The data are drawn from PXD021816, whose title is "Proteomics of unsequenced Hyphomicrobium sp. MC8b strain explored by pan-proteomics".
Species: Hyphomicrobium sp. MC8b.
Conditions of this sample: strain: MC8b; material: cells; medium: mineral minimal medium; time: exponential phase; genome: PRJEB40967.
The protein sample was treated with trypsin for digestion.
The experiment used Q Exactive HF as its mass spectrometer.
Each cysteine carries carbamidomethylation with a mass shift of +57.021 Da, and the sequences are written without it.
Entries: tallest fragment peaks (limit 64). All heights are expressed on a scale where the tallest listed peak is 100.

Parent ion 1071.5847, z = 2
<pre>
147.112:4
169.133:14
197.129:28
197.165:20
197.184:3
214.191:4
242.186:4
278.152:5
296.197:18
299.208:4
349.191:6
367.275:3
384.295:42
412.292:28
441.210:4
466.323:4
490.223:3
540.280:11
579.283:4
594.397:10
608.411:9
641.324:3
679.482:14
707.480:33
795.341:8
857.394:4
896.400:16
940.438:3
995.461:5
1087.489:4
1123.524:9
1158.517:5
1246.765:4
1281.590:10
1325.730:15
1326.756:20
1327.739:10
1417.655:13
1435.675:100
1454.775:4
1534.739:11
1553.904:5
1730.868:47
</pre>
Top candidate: KLGIPVVPGSAGAVTSETEAMK
Estimated confidence: fairly high
Calculated mass: 2141.1402 Da
Error: +6.8 ppm
Explained intensity: 78%
From protein: Biotin carboxylase (SAMN04488557_2432, A0A1I7NJH5)
Location: 125-146
Fragment ions:
<pre>
147.112:4 <y1>
169.133:14 <internal PV-CO>
197.129:28 <internal PV>
197.165:20 <n/a>
197.184:3 <n/a>
214.191:4 <a2>
242.186:4 <b2>
278.152:5 <y2>
296.197:18 <internal PVV>
299.208:4 <b3>
349.191:6 <y3>
367.275:3 <n/a>
384.295:42 <a4>
412.292:28 <b4>
441.210:4 <internal PGSAGA>
466.323:4 <n/a>
490.223:3 <n/a>
540.280:11 <n/a>
579.283:4 <y5>
594.397:10 <n/a>
608.411:9 <b6>
641.324:3 <n/a>
679.482:14 <a7>
707.480:33 <b7>
795.341:8 <y7>
857.394:4 <n/a>
896.400:16 <y8>
940.438:3 <n/a>
995.461:5 <y9>
1087.489:4 <n/a>
1123.524:9 <y11>
1158.517:5 <n/a>
1246.765:4 <b14>
1281.590:10 <y13>
1325.730:15 <n/a>
1326.756:20 <n/a>
1327.739:10 <n/a>
1417.655:13 <y15-H2O>
1435.675:100 <y15>
1454.775:4 <n/a>
1534.739:11 <y16>
1553.904:5 <n/a>
1730.868:47 <y18>
</pre>